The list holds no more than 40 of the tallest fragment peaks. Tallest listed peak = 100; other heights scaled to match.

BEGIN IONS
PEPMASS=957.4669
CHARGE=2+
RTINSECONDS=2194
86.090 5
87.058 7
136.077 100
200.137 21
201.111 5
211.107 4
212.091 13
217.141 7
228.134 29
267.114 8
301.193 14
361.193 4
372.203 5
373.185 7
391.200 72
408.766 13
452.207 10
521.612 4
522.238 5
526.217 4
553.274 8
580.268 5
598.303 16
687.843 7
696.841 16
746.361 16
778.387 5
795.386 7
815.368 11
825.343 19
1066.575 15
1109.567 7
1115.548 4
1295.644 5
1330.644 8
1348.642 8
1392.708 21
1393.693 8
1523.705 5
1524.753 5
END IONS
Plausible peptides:
1) NLYMPWTNVFDAALMK	0.90
Molecular formula: C89H132N20O23S2
Calculated mass: 1912.9216 Da
Intensity explained: 64%
Bonds covered: 7 of 15
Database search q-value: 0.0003
Taxon: Apis mellifera
Residues the ladder does not order: N1-L2, T7-V9, F10-A13, L14-K16
Annotation: 795.386 (y7), 1109.567 (y10), 1295.644 (y11), 1392.708 (y12), 696.841 (y12^2+), 228.134 (b2), 391.200 (b3), 522.238 (b4), 1523.705 (b13), 778.387 (y7-17), 687.843 (y12-18^2+), 211.107 (b2-17), 373.185 (b3-18), 87.058 (a1), 200.137 (a2), 598.303 (int PWTNV), 136.077 (Y immonium), 1393.693 (y12 isotope)

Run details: Sampled organism(s): Apis mellifera. The study catalogues the proteins of honeybee sperm. Sperm was separated from seminal fluid of pooled ejaculates from sexually mature males and analysed by 2D PAGE with LC-MS of spots and by gel-free MudPIT. Semen from mature males pooled, sperm pelleted by repeated centrifugation in Hayes solution; trypsin digestion; MudPIT: strong cation exchange then C18 reverse-phase HPLC on Agilent QTOF; 2D PAGE spots on C18 with Agilent ion trap. The sample: material: sperm; time: adult male, 2-3 weeks after emergence; method: MudPIT, strong cation exchange then C18, Agilent QTOF. The sample was digested using trypsin.